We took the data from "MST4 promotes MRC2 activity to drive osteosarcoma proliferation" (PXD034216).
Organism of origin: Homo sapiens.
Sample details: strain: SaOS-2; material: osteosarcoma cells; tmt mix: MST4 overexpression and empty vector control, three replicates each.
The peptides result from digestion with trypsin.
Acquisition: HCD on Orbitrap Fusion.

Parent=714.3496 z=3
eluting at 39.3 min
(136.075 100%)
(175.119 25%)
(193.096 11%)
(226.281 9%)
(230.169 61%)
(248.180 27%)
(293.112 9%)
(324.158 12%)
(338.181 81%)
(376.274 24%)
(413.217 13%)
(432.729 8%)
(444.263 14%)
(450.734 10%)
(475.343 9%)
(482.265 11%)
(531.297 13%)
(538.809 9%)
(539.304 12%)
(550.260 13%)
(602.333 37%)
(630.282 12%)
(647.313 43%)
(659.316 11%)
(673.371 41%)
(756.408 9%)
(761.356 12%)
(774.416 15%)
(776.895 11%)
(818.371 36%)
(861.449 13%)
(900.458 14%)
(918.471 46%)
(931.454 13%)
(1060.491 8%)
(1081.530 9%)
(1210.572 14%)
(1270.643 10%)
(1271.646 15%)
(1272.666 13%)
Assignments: y1 +R (175.119); y2 +Y (338.181); y4 +PD (550.260); y5 +P (647.313); y5²⁺ (324.158); y6 +N (761.356); y7 +G (818.371); y8 +I (931.454); y9 +E (1060.491); b2 +[TMT6plex]-VD (444.263); b3 +S (531.297); b4 +A (602.333); b5 +A (673.371); b6 +T (774.416); b7 +S (861.449); b8 +G (918.471); b9 +Y (1081.530); b10 +E (1210.572); y5-NH3 (630.282); b6-H2O (756.408); b8-H2O (900.458); internal YE (293.112); imm(Y) (136.075); whole tag (230.169)
Putative IDs:
1. [TMT6plex]-VDSAATSGYEIGNPPDYR [99%]
PTMs: a TMT 6/10/11-plex tag on the N-terminus
Molecular formula: C90[13C]4H142N23[15N]O33
Precursor error: -0.3 ppm
Bond coverage: 15 of 17
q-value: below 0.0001
Source protein: Low molecular weight phosphotyrosine protein phosphatase (ACP1, P24666)
Location: 42-59
Organism: Homo sapiens
Stretches of unproven order: V1-D2, P15-D16